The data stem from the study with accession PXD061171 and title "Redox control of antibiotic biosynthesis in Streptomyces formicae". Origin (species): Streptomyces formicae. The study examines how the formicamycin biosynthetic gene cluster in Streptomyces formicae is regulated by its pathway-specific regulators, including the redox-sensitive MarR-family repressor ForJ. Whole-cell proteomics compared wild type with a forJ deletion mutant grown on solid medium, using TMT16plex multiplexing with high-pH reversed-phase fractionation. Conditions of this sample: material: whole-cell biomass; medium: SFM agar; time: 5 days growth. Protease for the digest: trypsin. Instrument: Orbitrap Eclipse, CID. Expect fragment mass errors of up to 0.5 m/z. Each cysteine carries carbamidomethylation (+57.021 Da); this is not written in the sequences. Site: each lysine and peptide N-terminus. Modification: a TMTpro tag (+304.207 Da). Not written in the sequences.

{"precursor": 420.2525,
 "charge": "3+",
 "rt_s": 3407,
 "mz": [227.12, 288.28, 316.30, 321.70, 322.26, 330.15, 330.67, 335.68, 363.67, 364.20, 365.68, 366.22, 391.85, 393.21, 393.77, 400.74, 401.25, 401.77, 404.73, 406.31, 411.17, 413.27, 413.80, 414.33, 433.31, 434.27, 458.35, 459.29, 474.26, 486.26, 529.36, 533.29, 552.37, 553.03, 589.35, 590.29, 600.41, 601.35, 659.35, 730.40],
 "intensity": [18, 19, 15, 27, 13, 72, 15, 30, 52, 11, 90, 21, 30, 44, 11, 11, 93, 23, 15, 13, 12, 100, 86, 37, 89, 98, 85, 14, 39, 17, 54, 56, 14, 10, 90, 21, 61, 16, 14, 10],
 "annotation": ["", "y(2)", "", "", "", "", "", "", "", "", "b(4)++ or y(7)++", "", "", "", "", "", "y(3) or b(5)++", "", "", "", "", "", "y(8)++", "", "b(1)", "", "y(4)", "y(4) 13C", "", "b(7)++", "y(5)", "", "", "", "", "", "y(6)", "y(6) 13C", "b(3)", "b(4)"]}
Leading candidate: QPEAAGLIR (99%)
Mods: only the fixed ones
Chemical formula: C49[13C]7H96N14[15N]2O16
Intensity explained: 42%
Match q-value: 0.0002
From protein: ATP synthase subunit c (atpE, A0A291QG89)
Neutral mass: 1257.736 Da